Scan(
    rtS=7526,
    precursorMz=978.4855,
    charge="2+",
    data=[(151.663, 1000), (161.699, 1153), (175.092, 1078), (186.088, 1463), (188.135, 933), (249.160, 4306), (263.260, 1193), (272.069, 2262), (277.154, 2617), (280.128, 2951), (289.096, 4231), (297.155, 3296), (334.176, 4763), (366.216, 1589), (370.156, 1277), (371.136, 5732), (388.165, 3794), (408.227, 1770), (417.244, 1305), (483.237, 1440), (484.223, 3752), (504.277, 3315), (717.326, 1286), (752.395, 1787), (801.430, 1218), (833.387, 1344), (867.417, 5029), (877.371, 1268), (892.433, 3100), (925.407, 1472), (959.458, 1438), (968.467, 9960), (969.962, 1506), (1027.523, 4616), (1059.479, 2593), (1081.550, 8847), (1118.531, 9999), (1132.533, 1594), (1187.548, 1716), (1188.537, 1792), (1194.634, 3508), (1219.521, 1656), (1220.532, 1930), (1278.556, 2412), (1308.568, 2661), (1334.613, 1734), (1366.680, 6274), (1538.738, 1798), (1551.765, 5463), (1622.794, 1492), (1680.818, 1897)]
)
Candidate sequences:
* LYGAGQD[Carbamidomethyl]LLTDTFSGNVK, 90%
Chemical formula: C86H134N22O30
Theoretical neutral mass: 1954.9636 Da
Backbone bonds with an ion: 11 of 17
Measured neutral mass: 1954.956 Da
Order taken from the database: L1-Y2, G5-Q6, T12-F13, G15-K18
Peak annotations: {"186.09": "internal-GQ", "249.16": "a2", "277.15": "b2", "334.18": "b3", "417.24": "y4", "504.28": "y5", "752.40": "y7", "867.42": "y8", "968.47": "y9", "1081.55": "y10", "1187.55": "b11-17", "1194.63": "y11", "1366.68": "y12", "1551.77": "y14", "1622.79": "y15"}

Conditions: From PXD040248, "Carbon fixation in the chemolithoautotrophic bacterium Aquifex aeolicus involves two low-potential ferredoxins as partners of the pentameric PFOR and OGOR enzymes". Sample organism: Aquifex aeolicus. Experimental condition: strain: VF5; material: cells; medium: SME mineral medium with H2/CO2 and thiosulfate; time: late exponential phase; extract: soluble fraction. The protease here was trypsin. Run on Q Exactive, fragmented with HCD.